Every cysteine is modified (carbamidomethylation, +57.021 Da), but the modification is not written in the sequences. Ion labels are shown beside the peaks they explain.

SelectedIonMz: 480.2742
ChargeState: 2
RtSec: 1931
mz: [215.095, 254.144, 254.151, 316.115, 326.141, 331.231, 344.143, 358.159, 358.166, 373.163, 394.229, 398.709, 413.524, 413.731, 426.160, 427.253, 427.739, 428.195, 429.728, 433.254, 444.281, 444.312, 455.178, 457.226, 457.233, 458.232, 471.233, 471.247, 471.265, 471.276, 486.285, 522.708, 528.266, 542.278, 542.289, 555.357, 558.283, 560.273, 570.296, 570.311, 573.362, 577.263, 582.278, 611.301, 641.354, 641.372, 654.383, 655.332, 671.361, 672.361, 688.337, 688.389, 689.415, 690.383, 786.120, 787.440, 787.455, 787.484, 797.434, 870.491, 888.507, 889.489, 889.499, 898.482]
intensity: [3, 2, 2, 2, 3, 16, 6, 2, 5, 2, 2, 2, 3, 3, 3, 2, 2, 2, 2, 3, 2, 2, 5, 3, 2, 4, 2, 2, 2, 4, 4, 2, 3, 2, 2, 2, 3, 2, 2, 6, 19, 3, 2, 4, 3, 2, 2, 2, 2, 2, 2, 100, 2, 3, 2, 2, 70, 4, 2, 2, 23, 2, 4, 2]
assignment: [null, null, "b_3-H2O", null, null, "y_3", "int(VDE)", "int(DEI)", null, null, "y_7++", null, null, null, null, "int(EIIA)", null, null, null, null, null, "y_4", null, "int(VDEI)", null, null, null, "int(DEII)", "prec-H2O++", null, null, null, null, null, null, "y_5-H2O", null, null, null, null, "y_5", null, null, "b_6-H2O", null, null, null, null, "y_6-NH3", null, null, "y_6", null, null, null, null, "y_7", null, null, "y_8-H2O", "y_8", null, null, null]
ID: ATVDEIIAK [almost certain]
Mods: none; Explained intensity: 68%; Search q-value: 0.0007; Taxon: Candidatus Lokiarchaeum; Measured neutral mass: 958.534 Da; Residues the ladder does not order: I7-K9

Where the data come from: The sample was obtained from Candidatus Lokiarchaeum ossiferum. Sample details: material: formaldehyde-crosslinked cell lysate; treatment: anti-Lokiactin antibody pull-down; extract: immunoprecipitation, on-bead digest. The protease used was trypsin. For these measurements the instrument was timsTOF HT.